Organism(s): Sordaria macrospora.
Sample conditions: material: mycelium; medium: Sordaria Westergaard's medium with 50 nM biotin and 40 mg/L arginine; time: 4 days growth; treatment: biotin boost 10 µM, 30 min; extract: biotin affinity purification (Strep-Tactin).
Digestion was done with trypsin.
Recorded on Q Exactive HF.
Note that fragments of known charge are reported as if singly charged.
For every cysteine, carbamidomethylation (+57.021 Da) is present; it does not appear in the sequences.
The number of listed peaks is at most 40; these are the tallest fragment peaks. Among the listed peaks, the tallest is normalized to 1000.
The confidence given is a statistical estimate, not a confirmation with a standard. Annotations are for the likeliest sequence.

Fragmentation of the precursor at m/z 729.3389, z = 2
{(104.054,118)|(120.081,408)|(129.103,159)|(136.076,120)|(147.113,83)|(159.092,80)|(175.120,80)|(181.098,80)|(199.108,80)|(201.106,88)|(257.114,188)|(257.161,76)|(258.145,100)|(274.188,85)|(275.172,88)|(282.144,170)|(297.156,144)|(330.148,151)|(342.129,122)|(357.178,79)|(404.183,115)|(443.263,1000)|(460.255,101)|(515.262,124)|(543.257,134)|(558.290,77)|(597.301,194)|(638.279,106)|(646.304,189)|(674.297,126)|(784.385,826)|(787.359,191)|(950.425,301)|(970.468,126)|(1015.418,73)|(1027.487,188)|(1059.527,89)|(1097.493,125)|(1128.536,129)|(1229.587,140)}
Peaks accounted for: 147.11 y1 +K | 275.17 y2 +Q | 443.26 y4 +PA | 558.29 y5 +D | 784.39 y7 +PE | 970.47 y8 +W | 1027.49 y9 +G | 1128.54 y10 +T | 1229.59 y11 +T | 330.15 b3 +MPT | 674.30 b6 +TGW | 1015.42 b9 +PED | 129.10 y1-H2O | 257.16 y2-H2O | 258.15 y2-NH3 | 201.11 a2 | 646.30 a6 | 181.10 internal PT-H2O | 199.11 internal PT | 297.16 internal PAQ | 342.13 internal PED | 357.18 internal PTTG | 543.26 internal PTTGW | 638.28 internal PEDPAQ | 104.05 imm(M) | 159.09 imm(W)
Peptide candidates: {"MPTTGWPEDPAQK": "confident, 99%"}
PTMs: none
Elemental formula: C64H96N16O21S
Theoretical neutral mass: 1456.6657 Da
Error: -1.7 ppm
Explained intensity: 67%
Backbone bonds with an ion: 9 of 12
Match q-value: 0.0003
From protein: Methyltransferase (SMACR_01942, A0A8S8ZGM6)
Protein positions: 323-335
Precursor neutral mass: 1456.663 Da